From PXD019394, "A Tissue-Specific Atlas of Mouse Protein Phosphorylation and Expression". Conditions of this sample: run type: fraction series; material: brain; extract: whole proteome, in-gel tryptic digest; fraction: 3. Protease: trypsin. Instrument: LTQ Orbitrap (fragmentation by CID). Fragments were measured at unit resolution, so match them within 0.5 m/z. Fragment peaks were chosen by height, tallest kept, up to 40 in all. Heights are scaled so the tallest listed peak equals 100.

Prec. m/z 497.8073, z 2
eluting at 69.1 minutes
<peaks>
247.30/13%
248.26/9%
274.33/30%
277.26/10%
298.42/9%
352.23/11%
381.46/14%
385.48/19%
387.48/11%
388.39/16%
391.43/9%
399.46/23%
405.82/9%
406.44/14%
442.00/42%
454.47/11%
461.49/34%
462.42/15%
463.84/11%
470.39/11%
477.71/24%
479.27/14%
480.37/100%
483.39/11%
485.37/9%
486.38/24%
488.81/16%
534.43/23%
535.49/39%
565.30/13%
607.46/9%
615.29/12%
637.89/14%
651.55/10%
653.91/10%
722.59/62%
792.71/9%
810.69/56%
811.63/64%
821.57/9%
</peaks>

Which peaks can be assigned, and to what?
[(274.33, "y2"), (387.48, "y3"), (534.43, "y4"), (810.69, "y6"), (461.49, "b4")]

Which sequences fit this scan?
AIYLFLVR (98%)

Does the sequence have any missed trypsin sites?
Zero missed sites.